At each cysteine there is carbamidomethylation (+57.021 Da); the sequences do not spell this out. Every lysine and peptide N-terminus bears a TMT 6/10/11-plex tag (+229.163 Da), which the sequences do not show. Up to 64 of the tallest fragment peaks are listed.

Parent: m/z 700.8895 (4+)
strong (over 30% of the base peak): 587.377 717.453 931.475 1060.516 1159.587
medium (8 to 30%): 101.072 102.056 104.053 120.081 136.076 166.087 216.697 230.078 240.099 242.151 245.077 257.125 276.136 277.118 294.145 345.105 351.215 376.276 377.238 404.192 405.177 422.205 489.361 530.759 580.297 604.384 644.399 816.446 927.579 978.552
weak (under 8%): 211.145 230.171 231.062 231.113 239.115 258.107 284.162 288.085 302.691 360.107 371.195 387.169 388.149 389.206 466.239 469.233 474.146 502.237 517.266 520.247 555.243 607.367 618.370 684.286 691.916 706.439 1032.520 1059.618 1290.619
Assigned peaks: 376.276 is y1 +K | 302.691 is y3^2 +PM | 351.215 is y4^2 +P | 607.367 is b3 +TYL | 706.439 is b4 +V | 978.552 is b7 +SGQ | 101.072 is Q immonium | 102.056 is E immonium | 104.053 is M immonium | 136.076 is Y immonium | 230.171 is whole tag
Leading candidate: TYLVSGQPLEEIITYYPPMK [0.90]
Mods: only the fixed ones; Elemental formula: C126[13C]8H208N24[15N]2O36S; Calculated monoisotopic mass: 2799.5174 Da; Error: +4.1 ppm; Intensity explained: 13%; Bond coverage: 6 of 19; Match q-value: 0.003; Measured neutral mass: 2799.529 Da; Order not fixed by the main ion series: T1-L3, S5-Q7, P8-Y16, P18-M19

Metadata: Source species: Rattus norvegicus. Conditions of this sample: material: adenohypophysis; multiplexed conditions: negative control and GnRH (gonadorelin) treated. Proteolysis was carried out with trypsin. The spectra come from Q Exactive HF, and fragmentation was by HCD.